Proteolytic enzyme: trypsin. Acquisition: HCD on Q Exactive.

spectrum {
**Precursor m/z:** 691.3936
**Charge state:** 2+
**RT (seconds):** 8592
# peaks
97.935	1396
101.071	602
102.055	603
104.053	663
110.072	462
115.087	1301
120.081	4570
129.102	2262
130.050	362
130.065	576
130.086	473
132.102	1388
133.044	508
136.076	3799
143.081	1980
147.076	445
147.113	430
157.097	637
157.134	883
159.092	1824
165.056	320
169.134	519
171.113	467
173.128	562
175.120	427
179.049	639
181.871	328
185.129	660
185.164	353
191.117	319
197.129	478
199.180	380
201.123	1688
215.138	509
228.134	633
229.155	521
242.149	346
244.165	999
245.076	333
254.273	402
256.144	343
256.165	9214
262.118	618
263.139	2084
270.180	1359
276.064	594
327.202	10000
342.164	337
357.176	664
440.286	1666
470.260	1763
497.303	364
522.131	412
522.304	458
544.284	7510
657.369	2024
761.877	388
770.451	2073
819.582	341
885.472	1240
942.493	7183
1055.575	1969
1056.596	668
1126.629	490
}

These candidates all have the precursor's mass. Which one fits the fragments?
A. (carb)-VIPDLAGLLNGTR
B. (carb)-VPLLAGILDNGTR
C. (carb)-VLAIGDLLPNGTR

(carb)-VLAIGDLLPNGTR, candidate C. Compare the matched b and y ions: 4 for A, 2 for B and 13 for C.

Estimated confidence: good, 85%
Explained peaks: 175.12 -> y1 | 544.28 -> y5 | 657.37 -> y6 | 770.45 -> y7 | 885.47 -> y8 | 942.49 -> y9 | 1055.58 -> y10 | 1126.63 -> y11 | 143.08 -> b1 | 256.17 -> b2 | 327.20 -> b3 | 440.29 -> b4 | 497.30 -> b5 | 115.09 -> a1 | 157.13 -> int LA-CO | 171.11 -> int IG | 185.13 -> int LA | 242.15 -> int AIG | 357.18 -> int AIGD